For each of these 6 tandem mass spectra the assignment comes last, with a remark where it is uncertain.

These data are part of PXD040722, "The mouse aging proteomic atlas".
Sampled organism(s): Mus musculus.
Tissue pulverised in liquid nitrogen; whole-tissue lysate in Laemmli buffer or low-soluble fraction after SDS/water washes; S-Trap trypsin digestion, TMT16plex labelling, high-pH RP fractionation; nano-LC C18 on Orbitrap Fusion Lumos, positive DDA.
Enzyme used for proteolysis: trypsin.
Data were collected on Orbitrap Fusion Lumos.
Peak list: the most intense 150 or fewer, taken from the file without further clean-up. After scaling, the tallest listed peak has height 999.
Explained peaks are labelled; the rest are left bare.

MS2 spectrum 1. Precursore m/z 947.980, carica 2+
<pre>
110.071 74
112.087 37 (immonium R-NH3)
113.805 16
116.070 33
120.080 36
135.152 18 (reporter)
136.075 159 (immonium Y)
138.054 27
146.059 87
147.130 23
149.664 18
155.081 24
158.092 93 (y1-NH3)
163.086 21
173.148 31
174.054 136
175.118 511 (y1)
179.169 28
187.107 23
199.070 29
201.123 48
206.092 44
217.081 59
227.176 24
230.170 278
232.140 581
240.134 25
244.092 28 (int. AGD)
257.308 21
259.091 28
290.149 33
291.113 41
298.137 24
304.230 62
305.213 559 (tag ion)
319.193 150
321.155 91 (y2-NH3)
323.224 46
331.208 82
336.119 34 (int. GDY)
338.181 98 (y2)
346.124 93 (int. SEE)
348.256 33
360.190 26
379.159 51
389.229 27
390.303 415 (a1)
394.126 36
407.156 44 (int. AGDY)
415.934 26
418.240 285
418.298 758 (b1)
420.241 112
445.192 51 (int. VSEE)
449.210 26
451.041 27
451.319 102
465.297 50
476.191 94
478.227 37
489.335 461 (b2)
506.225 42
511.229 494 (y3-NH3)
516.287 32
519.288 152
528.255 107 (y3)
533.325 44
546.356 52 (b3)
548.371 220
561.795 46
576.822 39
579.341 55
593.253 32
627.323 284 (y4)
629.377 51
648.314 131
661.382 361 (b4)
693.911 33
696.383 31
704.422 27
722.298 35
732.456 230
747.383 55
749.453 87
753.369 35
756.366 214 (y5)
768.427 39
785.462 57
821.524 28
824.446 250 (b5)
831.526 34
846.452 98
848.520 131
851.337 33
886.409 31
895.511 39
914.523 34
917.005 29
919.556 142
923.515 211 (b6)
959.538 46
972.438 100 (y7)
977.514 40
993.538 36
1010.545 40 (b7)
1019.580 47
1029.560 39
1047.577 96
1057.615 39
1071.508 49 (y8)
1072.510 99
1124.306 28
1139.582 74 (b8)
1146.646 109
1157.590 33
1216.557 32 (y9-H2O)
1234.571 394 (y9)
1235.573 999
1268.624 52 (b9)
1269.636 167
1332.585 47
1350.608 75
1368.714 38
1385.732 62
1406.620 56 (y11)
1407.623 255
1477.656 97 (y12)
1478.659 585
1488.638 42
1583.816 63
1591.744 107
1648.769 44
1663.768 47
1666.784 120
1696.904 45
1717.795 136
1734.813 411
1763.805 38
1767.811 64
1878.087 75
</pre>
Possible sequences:
* [TMTpro]-IAGDYVSEEVW[Trp->Kynurenin]YR (confidence 90%)
PTMs: a TMTpro tag on the N-terminus and oxidation to kynurenine on W11; Molecular formula: C80[13C]7H128N18[15N]2O27; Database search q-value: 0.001; Neutral mass: 1893.945 Da

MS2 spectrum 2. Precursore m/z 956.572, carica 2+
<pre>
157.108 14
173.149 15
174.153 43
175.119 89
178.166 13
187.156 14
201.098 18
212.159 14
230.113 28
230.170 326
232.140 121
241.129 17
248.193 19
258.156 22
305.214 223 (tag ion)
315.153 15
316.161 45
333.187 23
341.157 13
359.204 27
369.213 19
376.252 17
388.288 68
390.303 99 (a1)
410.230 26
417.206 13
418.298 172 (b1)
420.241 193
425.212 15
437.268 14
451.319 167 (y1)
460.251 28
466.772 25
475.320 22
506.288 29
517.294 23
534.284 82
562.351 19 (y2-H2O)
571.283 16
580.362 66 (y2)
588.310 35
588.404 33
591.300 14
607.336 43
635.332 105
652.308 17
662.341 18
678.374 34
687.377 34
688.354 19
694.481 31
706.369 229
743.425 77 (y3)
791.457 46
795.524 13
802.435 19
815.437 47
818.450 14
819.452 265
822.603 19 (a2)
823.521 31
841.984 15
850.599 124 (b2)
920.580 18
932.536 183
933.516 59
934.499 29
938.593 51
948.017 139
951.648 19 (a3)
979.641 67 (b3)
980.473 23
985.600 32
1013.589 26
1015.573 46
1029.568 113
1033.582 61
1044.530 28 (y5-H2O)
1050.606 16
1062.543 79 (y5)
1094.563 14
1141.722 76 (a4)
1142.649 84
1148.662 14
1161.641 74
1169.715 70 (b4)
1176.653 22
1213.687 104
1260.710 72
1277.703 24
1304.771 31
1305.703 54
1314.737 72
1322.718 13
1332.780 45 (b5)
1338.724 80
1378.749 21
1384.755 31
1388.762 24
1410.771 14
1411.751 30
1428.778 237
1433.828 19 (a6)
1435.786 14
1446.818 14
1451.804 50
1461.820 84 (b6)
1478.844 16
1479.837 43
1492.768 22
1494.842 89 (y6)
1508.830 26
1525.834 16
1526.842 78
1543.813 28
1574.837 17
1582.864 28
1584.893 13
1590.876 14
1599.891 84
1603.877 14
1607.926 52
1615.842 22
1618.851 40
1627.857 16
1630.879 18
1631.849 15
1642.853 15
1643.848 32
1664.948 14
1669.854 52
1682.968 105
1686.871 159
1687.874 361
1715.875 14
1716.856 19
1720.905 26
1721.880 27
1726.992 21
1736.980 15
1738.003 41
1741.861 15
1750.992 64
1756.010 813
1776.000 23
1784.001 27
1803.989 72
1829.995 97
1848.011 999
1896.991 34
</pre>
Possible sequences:
* [TMTpro]-IK[TMTpro]EW[Trp->Kynurenin]YEK[TMTpro] (confidence 40%)
Neutral mass: 1911.129 Da

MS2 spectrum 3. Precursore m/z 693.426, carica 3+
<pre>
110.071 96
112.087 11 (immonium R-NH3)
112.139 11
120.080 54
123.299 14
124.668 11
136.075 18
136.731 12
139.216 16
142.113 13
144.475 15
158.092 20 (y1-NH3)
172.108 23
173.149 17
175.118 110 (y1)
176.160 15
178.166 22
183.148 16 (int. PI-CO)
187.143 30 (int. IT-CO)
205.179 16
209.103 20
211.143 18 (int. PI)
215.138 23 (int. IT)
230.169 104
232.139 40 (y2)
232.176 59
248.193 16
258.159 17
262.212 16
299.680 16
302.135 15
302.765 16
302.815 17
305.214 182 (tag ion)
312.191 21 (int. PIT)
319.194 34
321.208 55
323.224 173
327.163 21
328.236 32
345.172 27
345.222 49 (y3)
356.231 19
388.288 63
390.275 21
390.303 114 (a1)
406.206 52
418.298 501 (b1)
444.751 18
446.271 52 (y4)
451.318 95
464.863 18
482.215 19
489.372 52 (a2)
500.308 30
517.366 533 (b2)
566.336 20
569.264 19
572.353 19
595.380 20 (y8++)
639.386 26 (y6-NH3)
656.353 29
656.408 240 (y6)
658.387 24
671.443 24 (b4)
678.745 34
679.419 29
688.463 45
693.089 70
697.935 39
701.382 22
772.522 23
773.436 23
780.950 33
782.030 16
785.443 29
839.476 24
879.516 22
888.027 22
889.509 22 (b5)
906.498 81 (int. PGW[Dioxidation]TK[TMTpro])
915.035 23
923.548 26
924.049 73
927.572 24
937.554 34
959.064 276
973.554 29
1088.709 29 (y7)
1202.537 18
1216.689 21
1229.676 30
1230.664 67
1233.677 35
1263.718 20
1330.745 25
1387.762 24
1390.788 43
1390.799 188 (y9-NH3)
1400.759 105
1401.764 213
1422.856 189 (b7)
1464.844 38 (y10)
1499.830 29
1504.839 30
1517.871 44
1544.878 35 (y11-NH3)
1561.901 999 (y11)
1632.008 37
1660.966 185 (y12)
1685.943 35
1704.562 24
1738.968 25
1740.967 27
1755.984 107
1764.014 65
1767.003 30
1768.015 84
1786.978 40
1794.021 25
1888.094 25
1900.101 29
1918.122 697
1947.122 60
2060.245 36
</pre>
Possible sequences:
* [TMTpro]-LVPGW[Dioxidation]TK[TMTpro]PITIGR (confidence 90%)
PTMs: a TMTpro tag on the N-terminus, dioxidation on W5 and a TMTpro tag on K7; Molecular formula: C84[13C]14H162N20[15N]4O24; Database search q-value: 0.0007; Neutral mass: 2077.256 Da

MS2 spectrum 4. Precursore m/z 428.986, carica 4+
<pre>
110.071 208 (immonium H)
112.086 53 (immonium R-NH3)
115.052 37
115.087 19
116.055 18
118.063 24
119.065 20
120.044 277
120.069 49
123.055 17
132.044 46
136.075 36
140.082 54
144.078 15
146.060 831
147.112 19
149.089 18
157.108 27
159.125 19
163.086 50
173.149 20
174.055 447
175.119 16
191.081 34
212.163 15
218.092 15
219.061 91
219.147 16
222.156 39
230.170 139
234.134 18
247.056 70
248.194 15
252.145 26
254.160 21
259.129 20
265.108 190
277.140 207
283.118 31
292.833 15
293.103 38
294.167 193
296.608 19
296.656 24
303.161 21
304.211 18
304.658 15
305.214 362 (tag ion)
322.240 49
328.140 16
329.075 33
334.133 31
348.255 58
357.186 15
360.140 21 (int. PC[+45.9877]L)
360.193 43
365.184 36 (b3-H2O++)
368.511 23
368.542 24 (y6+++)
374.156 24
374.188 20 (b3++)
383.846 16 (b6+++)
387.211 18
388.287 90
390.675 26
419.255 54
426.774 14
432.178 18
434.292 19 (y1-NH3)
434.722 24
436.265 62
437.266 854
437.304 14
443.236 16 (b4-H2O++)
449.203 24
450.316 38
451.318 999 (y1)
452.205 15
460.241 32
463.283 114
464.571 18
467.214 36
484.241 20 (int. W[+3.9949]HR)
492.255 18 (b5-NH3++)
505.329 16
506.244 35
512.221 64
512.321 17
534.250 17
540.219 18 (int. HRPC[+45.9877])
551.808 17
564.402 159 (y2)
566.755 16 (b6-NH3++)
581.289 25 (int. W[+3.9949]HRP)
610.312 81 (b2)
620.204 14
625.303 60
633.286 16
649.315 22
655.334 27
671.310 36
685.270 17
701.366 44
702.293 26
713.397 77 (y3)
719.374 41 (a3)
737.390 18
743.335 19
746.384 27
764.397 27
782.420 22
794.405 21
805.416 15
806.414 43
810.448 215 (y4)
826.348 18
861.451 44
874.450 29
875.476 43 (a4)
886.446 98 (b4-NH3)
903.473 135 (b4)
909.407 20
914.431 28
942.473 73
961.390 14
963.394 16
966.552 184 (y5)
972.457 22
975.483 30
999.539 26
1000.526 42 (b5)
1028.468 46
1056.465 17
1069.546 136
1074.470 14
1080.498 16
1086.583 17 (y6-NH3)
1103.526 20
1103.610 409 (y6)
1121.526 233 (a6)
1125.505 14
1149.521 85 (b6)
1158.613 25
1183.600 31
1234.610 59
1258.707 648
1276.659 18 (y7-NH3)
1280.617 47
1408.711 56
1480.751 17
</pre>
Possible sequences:
* [+304.2071]-DW[+3.9949]HRPC[+45.9877]LK[+304.2071] (confidence 40%)
Neutral mass: 1711.915 Da

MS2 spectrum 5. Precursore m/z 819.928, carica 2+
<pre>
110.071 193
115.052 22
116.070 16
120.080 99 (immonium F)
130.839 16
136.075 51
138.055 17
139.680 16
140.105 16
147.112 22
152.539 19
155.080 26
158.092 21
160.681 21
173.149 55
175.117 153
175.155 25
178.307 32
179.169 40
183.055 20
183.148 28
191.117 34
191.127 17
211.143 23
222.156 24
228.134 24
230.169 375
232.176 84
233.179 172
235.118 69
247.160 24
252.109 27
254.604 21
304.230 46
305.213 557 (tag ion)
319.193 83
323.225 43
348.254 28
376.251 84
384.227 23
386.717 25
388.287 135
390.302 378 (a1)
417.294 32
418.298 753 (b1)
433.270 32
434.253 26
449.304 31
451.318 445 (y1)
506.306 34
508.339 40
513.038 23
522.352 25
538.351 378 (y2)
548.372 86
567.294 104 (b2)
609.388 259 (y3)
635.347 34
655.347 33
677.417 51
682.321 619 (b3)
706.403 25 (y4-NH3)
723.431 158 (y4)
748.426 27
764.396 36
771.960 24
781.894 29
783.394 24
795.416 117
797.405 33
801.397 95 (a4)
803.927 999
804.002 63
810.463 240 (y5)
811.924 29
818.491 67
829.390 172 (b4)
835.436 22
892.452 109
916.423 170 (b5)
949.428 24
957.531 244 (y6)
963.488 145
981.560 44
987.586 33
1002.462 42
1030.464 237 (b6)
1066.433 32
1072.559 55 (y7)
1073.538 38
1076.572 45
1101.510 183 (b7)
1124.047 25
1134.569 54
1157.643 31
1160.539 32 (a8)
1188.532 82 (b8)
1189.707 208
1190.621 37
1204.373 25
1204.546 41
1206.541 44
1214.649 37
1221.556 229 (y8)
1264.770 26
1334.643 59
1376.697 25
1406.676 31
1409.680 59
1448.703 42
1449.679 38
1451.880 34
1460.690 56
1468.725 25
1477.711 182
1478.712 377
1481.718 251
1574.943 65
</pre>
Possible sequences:
* [+304.2071]-IC[+45.9877]DFSNASK[+304.2071] (confidence 90%)
Neutral mass: 1637.841 Da

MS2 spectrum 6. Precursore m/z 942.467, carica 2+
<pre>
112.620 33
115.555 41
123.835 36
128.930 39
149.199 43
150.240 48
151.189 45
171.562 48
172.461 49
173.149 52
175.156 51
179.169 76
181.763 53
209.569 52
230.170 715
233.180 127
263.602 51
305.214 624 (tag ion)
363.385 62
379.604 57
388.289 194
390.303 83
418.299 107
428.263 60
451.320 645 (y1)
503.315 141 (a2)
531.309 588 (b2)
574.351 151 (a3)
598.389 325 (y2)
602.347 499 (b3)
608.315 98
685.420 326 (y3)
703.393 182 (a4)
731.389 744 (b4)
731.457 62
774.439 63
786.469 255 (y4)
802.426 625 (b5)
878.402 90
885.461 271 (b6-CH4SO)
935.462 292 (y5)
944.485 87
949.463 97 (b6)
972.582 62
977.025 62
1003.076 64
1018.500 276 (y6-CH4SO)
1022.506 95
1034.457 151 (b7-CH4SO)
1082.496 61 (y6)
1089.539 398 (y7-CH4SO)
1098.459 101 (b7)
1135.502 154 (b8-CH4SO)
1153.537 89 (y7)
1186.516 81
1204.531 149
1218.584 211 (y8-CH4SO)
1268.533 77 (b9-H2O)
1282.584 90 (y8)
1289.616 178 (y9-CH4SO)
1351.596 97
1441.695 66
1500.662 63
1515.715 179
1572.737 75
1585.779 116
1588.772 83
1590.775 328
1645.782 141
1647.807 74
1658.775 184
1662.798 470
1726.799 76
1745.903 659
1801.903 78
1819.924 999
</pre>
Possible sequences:
* [+304.2071]-PEAEAM[+15.9949]C[+45.9877]TSFK[+304.2071] (confidence 90%)
Neutral mass: 1882.919 Da